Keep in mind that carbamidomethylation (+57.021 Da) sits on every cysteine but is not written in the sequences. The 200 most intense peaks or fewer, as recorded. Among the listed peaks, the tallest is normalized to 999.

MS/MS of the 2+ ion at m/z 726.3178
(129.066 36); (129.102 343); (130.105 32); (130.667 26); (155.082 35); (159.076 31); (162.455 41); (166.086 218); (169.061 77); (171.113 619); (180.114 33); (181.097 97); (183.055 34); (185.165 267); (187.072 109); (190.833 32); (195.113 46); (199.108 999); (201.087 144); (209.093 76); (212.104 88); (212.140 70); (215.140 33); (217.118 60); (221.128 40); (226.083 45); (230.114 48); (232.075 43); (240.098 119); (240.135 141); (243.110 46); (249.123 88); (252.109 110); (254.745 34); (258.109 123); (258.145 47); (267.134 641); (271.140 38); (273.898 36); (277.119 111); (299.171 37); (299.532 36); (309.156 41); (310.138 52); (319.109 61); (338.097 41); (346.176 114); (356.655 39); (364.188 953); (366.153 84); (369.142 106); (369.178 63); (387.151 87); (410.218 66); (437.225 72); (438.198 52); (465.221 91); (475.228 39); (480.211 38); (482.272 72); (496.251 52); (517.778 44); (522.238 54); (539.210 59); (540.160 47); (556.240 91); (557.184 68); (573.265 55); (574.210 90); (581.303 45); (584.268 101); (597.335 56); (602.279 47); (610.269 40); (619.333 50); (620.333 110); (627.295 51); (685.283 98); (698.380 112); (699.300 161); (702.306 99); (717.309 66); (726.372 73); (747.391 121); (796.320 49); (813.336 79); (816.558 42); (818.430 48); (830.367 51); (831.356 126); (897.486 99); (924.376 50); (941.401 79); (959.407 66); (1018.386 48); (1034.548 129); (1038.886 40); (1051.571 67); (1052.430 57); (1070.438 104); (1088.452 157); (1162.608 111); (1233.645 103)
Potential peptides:
1. EGAEKSDNQEPTF, 99%
Calculated monoisotopic mass: 1450.6212 Da
Precursor mass error: -0.1 ppm
Matched intensity: 35%
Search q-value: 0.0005
From protein: Vitellogenin-6 (vit-6, P18948)
Protein positions: 167-179
Order taken from the database: E1-G2, K5-S6
What each peak is:
* 166.086 = y1
* 267.134 = y2
* 364.188 = y3
* 187.072 = b2
* 258.109 = b3
* 387.151 = b4
* 602.279 = b6
* 717.309 = b7
* 831.356 = b8
* 959.407 = b9
* 480.211 = b9²⁺
* 1088.452 = b10
* 249.123 = y2-H2O
* 346.176 = y3-H2O
* 169.061 = b2-H2O
* 240.098 = b3-H2O
* 369.142 = b4-H2O
* 584.268 = b6-H2O
* 699.300 = b7-H2O
* 813.336 = b8-H2O
* 941.401 = b9-H2O
* 1070.438 = b10-H2O
* 159.076 = a2
* 230.114 = a3

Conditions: Sample species: Caenorhabditis elegans. Sample conditions: strain: syp-4::ha(ie29); gfp::cosa-1(meIs8); genotype: HA-tagged SYP-4, GFP-tagged COSA-1; material: meiotic nuclei from germline; time: young adult (48 hours after L1); medium: peptone-enriched nematode growth medium with E. coli OP50; treatment: bait: anti-HA antibody (SYP-4::HA); extract: anti-HA immunoprecipitation, in-gel digestion. Protease: chymotrypsin.